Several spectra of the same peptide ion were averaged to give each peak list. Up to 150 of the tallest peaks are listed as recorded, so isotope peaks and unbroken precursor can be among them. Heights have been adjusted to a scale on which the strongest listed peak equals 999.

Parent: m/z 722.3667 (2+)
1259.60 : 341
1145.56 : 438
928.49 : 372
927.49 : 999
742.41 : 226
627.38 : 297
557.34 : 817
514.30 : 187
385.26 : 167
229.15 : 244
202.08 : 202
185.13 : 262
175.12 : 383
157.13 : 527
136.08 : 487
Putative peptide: ALNSMGQDLERPL 99%
Mods: none
Monoisotopic mass: 1442.7188 Da
Source protein: Desmoglein-1 (DSG1, Q02413)
Location: 129-141
Residues the ladder does not order: A1-L2, S4-M5, G6-Q7, P12-L13
Annotated peaks:
ion	m/z
a2	157.13
b2	185.13
int NS	202.08
y2	229.15
y3	385.26
y4	514.30
y5	627.38
y6	742.41
y8	927.49
y8 iso1	928.49
y10	1145.56
y11	1259.60

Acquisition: Material from Homo sapiens was analysed. Peptides were fragmented with HCD.